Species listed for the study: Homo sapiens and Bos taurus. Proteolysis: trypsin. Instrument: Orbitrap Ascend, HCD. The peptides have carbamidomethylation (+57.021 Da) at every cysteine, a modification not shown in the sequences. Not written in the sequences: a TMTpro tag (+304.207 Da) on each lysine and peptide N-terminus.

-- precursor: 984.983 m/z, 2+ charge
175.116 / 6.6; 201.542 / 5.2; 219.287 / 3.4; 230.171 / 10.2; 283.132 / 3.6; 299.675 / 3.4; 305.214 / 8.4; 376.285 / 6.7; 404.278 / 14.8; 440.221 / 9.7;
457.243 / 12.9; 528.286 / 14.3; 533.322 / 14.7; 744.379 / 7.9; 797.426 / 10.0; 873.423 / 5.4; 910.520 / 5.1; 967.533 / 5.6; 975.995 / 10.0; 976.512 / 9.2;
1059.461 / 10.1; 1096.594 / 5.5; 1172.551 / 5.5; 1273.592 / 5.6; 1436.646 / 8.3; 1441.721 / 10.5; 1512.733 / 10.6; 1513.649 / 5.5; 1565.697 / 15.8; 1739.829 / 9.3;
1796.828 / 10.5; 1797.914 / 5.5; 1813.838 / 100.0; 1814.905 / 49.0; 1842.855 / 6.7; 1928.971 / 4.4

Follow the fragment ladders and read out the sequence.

The neutral mass calculated from the precursor m/z 984.983 and charge 2+ is 1967.951 Da.

y series, read from the C-terminus, beginning at water plus a proton (19.018):
y1 175.116: +156.098 = R
y? 457.243: +282.127 = a gap, left open
y? 528.286: +71.043 = A
y? 873.423: +345.137 = a gap, left open
y? 1172.551: +299.128 = a gap, left open
y? 1273.592: +101.041 = T
y? 1436.646: +163.054 = Y
y? 1565.697: +129.051 = E
Last y ion to whole peptide (MH+): 403.26 = V with the terminal +304.21

The b series goes from the N-terminus, and its starting value is a proton (1.007):
b1 404.278: +403.271 = V with the terminal +304.21
b2 533.322: +129.044 = E
b4 797.426: +264.104 = a gap consistent with T + Y
b5 910.520: +113.094 = L/I
b6 967.533: +57.013 = G
b7 1096.594: +129.061 = E
b? 1441.721: +345.127 = a gap, left open

These singly charged ions give only part of the sequence: VEYTLGE(345.127 Da)A(282.127 Da)R. L is written for L/I.

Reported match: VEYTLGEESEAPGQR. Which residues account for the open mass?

345.127 = ESE (calculated 345.117)
282.127 = PGQ (calculated 282.133)
Whole peptide: calculated 1967.976 Da, measured 1967.951.

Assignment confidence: very strong, 99%
Annotated peaks:
y1: 175.116
cleaved tag: 305.214
a1: 376.285
b1: 404.278
y4-NH3: 440.221
y4: 457.243
y5: 528.286
b2: 533.322
b4: 797.426
y8: 873.423
b5: 910.520
b6: 967.533
parent-H2O 2+: 975.995
y10: 1059.461
b7: 1096.594
y11: 1172.551
y12: 1273.592
y13: 1436.646
b10: 1441.721
b11: 1512.733
y14: 1565.697